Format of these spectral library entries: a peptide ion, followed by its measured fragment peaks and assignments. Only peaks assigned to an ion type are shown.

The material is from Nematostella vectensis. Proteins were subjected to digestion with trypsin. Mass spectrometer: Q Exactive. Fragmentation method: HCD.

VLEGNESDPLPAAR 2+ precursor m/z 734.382
-----
169.10 = 0.07 internal PA
175.12 = 0.10 y1
185.17 = 0.61 a2
213.16 = 0.46 b2
215.14 = 0.07 internal LE-CO
243.14 = 0.10 internal LE
244.09 = 0.07 internal NE
283.10 = 0.08 internal EGN-H2O
301.12 = 0.08 internal EGN
342.21 = 0.06 b3
414.25 = 0.61 y4
496.24 = 0.07 b5-NH3
624.39 = 1.00 y6
642.31 = 0.06 b6
739.41 = 0.16 y7
826.45 = 0.36 y8
955.49 = 0.13 y9
1069.53 = 0.08 y10
1126.55 = 0.31 y11
1237.58 = 0.06 y12-H2O
1238.57 = 0.07 y12-NH3
1255.60 = 0.24 y12
-----
Estimated confidence: 0.99

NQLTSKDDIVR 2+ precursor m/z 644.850
-----
101.07 = 0.12 Imm-Q
175.12 = 0.40 y1
226.08 = 0.37 b2-NH3
243.11 = 1.00 b2
356.20 = 0.26 b3
387.27 = 0.12 y3
502.30 = 0.12 y4
514.79 = 0.05 y9-H2O++
523.80 = 0.21 y9++
617.33 = 0.13 y5
636.34 = 0.28 precursor-NH3++
745.42 = 0.11 y6
832.46 = 0.33 y7
933.50 = 0.79 y8
1046.59 = 0.42 y9
-----
Estimated confidence: 0.99

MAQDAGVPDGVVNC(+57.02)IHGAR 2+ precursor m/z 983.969
-----
228.13 = 0.05 internal AGV
244.09 = 0.07 internal DAG
303.18 = 0.14 y3
315.13 = 0.05 internal AQD
331.14 = 0.07 b3
343.16 = 0.07 internal DAGV
388.16 = 0.06 internal NC(+57.02)I
440.24 = 0.05 y4
446.17 = 0.06 b4
574.23 = 0.12 b6
647.82 = 0.09 y12++
673.30 = 0.13 b7
926.45 = 0.05 y8
1082.56 = 0.14 y10
1277.59 = 0.05 y12-NH3
1294.64 = 1.00 y12
1450.74 = 0.10 y14
-----
Estimated confidence: 0.99